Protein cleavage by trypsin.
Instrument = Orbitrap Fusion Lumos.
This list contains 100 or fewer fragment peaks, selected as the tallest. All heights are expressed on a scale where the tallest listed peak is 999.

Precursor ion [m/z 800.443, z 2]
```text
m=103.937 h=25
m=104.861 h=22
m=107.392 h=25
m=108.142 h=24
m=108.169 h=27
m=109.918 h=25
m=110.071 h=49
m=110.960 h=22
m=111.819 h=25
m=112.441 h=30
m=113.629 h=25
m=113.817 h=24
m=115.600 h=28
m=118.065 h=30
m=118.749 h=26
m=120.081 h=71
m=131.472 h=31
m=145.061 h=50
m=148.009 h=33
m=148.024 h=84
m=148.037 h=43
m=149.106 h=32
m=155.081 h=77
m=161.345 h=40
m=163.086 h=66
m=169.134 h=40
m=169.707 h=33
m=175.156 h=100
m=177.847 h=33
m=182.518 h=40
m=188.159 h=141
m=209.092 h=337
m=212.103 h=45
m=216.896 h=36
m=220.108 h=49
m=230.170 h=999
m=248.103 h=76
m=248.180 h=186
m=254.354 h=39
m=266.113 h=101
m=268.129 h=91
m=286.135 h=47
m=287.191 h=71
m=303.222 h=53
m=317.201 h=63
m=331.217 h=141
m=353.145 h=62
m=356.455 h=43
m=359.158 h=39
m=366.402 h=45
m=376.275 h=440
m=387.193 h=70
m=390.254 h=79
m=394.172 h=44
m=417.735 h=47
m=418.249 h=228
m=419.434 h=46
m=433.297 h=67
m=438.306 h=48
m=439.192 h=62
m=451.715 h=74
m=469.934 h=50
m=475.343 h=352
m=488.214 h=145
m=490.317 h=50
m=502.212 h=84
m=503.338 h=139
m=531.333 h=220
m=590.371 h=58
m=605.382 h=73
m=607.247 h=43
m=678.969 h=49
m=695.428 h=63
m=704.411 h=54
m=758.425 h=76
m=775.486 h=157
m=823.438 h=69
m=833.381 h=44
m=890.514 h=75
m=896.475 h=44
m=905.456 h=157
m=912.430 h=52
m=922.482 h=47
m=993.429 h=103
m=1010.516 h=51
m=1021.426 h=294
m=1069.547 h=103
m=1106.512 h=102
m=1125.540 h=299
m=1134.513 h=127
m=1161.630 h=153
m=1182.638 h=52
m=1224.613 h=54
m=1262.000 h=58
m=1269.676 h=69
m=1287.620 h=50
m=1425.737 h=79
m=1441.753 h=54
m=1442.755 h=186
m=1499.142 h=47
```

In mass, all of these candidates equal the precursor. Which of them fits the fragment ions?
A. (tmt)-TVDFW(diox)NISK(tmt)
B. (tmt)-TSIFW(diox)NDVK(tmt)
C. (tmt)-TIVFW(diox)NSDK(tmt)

Answer: B

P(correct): 90%
Ion assignments:
mz,ion
376.275,y1
475.343,y2
590.371,y3
704.411,y4
922.482,y5
1069.547,y6
1182.638,y7
1269.676,y8
331.217,b1
418.249,b2
531.333,b3
896.475,b5
1010.516,b6
1125.540,b7
1224.613,b8
905.456,y5-NH3
303.222,a1
390.254,a2
503.338,a3
120.081,F immonium
230.170,intact tag